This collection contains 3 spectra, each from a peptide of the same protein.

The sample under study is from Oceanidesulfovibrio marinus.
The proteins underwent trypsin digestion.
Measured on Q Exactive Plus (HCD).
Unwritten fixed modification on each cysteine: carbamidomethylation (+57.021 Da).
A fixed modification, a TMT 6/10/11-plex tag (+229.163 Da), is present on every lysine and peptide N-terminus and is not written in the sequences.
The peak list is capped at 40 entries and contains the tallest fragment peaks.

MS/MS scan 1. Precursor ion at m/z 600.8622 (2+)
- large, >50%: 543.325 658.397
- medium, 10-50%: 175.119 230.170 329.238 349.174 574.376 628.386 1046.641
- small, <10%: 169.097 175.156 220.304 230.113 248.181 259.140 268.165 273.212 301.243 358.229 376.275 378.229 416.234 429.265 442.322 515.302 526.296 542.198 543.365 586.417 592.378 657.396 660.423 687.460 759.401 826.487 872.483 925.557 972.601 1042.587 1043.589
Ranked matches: {"VLTDPAVTR": "99%"}
Peak identities:
169.097 → int. PA
175.119 → y1
230.170 → whole tag
259.140 → y2-NH3
268.165 → int. PAV
301.243 → a1
329.238 → b1
442.322 → b2
526.296 → y5-NH3
543.325 → y5
543.365 → b3
658.397 → b4
759.401 → y7
826.487 → b6
872.483 → y8
925.557 → b7

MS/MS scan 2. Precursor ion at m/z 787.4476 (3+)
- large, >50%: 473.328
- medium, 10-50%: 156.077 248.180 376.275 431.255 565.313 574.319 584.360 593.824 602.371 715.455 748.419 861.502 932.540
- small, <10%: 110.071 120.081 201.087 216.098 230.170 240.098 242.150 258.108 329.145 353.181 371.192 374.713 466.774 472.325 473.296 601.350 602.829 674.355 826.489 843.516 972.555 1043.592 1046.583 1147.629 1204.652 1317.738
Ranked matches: {"AATQFLANTGLAEQLEPK": "99%"}
Peak identities:
120.081 → imm. F
201.087 → int. AE
216.098 → int. NT
230.170 → whole tag
240.098 → int. EQ-H2O
242.150 → int. QL
258.108 → int. EQ
329.145 → int. AEQ
353.181 → int. EQL-H2O
371.192 → int. EQL
376.275 → y1
473.296 → b3
473.328 → y2
584.360 → y3-H2O
601.350 → b4
602.371 → y3
715.455 → y4
748.419 → b5
826.489 → y5-NH3
843.516 → y5
861.502 → b6
932.540 → b7
972.555 → y6
1043.592 → y7
1046.583 → b8
1147.629 → b9
1204.652 → b10
1317.738 → b11

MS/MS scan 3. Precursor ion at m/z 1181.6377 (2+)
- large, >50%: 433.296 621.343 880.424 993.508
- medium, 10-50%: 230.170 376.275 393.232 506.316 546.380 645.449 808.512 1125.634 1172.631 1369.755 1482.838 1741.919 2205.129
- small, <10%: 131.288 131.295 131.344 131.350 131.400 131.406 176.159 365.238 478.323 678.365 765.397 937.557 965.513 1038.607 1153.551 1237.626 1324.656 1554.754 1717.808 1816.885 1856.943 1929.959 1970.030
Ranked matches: {"YLDGSDLPFSTEYVIGK": "99%"}
Peak identities:
230.170 → whole tag
365.238 → a1
376.275 → y1
393.232 → b1
433.296 → y2
478.323 → a2
506.316 → b2
546.380 → y3
621.343 → b3
645.449 → y4
678.365 → b4
765.397 → b5
808.512 → y5
880.424 → b6
937.557 → y6
965.513 → a7
993.508 → b7
1038.607 → y7
1125.634 → y8
1172.631 → parent-H2O++
1237.626 → b9
1324.656 → b10
1369.755 → y10
1482.838 → y11
1554.754 → b12
1717.808 → b13
1741.919 → y14
1816.885 → b14
1856.943 → y15
1929.959 → b15
1970.030 → y16

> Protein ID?
Molybdate ABC transporter substrate-binding protein (modA, A0A6P1ZBT7).

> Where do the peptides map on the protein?
YLDGSDLPFSTEYVIGK (83-99), VLTDPAVTR (129-137), AATQFLANTGLAEQLEPK (151-168).

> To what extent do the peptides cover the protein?
A total of 44 of 255 residues (17%).